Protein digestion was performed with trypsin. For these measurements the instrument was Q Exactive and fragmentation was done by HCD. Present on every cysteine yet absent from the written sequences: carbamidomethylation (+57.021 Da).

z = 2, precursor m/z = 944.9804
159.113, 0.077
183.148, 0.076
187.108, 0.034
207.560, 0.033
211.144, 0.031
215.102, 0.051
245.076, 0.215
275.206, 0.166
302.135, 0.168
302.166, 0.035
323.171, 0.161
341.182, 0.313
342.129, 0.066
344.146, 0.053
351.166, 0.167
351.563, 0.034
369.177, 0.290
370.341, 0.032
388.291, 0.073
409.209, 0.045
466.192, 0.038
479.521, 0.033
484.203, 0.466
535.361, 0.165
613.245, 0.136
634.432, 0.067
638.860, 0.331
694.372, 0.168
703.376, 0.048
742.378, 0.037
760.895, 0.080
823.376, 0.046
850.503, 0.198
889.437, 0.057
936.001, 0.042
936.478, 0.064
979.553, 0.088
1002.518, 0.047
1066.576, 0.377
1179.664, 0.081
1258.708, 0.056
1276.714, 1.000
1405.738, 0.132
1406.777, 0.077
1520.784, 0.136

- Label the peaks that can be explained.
  y2 +KK at 275.206 | y3 +I at 388.291 | y4 +F at 535.361 | y5 +V at 634.432 | y7 +SE at 850.503 | y8 +E at 979.553 | y9 +S at 1066.576 | y10 +I at 1179.664 | y11 +P at 1276.714 | y11^2 at 638.860 | y12^2 +E at 703.376 | y13 +D at 1520.784 | y13^2 at 760.895 | b4 at 369.177 | b5 +D at 484.203 | b6 +E at 613.245 | b8 +PI at 823.376 | y11-H2O at 1258.708 | y12-H2O^2 at 694.372 | b4-H2O at 351.166 | b5-H2O at 466.192 | a4 at 341.182 | precursor-NH3^2 at 936.478 | internal SV-CO at 159.113 | internal PI-CO at 183.148 | internal SV at 187.108 | internal PI at 211.144 | internal VD at 215.102 | internal DE at 245.076 | internal SVD at 302.135 | internal DEP at 342.129 | internal VDE at 344.146

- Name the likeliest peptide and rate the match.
  (pyro)-QASVDEPISESEVFIKK
Confidence in the match: 99%

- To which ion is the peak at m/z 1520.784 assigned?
  That peak, m/z 1520.784, is y13: the last 13 residues (DEPISESEVFIKK), charge 1+.